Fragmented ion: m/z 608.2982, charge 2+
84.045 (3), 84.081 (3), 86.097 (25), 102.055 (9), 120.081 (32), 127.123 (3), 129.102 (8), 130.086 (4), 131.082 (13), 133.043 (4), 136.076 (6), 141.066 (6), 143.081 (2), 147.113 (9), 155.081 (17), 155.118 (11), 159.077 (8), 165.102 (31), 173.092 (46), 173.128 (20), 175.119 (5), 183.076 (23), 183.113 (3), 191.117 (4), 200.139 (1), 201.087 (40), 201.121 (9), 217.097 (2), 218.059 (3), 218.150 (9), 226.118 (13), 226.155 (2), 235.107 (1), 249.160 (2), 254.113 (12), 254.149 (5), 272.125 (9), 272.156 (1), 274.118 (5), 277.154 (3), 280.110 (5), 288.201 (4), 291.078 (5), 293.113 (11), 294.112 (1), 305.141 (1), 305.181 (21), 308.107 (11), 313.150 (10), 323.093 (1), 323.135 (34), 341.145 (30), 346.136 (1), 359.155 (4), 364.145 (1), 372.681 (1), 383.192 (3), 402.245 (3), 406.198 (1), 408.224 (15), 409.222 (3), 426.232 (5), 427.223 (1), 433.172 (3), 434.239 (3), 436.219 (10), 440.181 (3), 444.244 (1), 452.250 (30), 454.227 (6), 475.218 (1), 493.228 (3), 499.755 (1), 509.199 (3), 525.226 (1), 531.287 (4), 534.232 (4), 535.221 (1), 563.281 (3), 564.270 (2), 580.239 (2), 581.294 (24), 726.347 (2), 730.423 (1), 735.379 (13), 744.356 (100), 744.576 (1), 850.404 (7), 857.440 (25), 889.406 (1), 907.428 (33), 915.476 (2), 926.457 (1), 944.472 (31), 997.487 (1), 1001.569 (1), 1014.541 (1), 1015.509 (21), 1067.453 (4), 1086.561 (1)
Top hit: EAASIYEFSAK (high, 99%)
Chemical formula: C55H82N12O19 | Intensity explained: 65% | Bond coverage: 9 of 10 | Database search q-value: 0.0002 | From protein: Glutathione peroxidase (PSYICH_LOCUS2351, A0A9P0CJH2) | Protein's organism: Psylliodes chrysocephalus | Order taken from the database: E1-A2
What each peak is: 84.045 = Imm-E-H2O | 84.081 = Imm-K-NH3 | 86.097 = Imm-L/I | 102.055 = a1 | 120.081 = Imm-F | 129.102 = y1-H2O | 130.086 = y1-NH3 | 131.082 = AS-CO internal | 136.076 = Imm-Y | 141.066 = AS-H2O internal | 143.081 = AA internal | 147.113 = y1 | 159.077 = AS internal | 173.092 = a2 | 183.076 = b2-H2O | 200.139 = y2-H2O | 201.087 = b2 | 201.121 = y2-NH3 | 217.097 = FS-H2O internal | 218.150 = y2 | 235.107 = FS internal | 249.160 = IY-CO internal | 254.113 = b3-H2O | 272.125 = b3 | 277.154 = IY internal | 293.113 = YE internal | 305.181 = y3 | 341.145 = b4-H2O | 359.155 = b4 | 372.681 = y6²⁺ | 406.198 = IYE internal | 434.239 = y4-H2O | 440.181 = YEF internal | 452.250 = y4 | 454.227 = b5-H2O | 493.228 = SIYE internal | 563.281 = y5-H2O | 564.270 = y5-NH3 | 581.294 = y5 | 726.347 = y6-H2O | 744.356 = y6 | 857.440 = y7 | 926.457 = y8-H2O | 944.472 = y8 | 1015.509 = y9

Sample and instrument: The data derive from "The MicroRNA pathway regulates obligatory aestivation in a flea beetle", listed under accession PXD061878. In terms of species, the sample is from Psylliodes chrysocephalus. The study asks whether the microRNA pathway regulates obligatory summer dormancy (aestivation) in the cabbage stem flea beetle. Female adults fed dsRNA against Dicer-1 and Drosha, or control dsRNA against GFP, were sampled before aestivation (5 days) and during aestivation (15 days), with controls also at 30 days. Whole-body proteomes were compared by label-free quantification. Whole bodies of four females pooled, urea/thiourea extraction, chloroform/methanol precipitation, trypsin digestion in RapiGest, C18 StageTip cleanup; nano-LC reversed phase on Q Exactive HF, data-dependent top-10 HCD, label-free quantification in MaxQuant. The sample: material: whole body, adult females (pool of 4). Digestion of the proteins employed trypsin. Fragmentation used: HCD.